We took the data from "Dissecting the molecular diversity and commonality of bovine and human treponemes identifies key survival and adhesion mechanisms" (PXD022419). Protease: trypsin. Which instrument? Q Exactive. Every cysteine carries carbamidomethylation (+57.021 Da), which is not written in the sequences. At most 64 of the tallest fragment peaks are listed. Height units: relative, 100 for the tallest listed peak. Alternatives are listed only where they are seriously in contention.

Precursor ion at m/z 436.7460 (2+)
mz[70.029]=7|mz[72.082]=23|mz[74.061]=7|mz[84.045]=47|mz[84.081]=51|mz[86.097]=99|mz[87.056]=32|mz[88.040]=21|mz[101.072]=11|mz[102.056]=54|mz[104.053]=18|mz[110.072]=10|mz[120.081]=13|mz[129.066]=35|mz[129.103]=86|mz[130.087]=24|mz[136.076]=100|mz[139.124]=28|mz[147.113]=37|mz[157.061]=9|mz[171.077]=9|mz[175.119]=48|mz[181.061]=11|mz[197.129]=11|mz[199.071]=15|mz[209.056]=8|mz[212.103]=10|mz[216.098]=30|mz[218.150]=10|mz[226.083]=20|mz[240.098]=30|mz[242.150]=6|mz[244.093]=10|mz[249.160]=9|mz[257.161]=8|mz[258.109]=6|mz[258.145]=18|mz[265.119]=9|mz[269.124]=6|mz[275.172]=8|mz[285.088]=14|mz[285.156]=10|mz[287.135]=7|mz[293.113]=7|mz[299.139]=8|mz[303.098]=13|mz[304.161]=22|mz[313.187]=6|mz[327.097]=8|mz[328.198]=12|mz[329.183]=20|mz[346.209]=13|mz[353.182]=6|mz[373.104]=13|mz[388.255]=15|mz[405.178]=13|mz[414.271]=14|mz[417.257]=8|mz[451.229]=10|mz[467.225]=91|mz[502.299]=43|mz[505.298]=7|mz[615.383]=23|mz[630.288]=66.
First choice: EQLGVQAK
How sure: 0.99
PTMs: none | Chemical formula: C37H65N11O13 | Calculated mass: 871.4763 Da | Matched intensity: 42% | Bonds covered: 5 of 7 | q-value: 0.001 | From protein: DegT/DnrJ/EryC1/StrS aminotransferase family protein (spsC, A0A0B7GWZ4) | Residues: 338-345 | Residues whose order the peaks leave open: E1-Q2, G4-V5
Identified fragments: 72.082 is immonium V, 84.045 is immonium E-18, 84.081 is immonium K-17, 86.097 is immonium L/I, 101.072 is immonium Q, 102.056 is a1, 129.103 is y1-18, 130.087 is y1-17, 147.113 is y1, 218.150 is y2, 240.098 is b2-18, 258.109 is b2, 285.156 is internal GVQ, 328.198 is y3-18, 329.183 is y3-17, 346.209 is y3, 353.182 is b3-18, 502.299 is y5, 615.383 is y6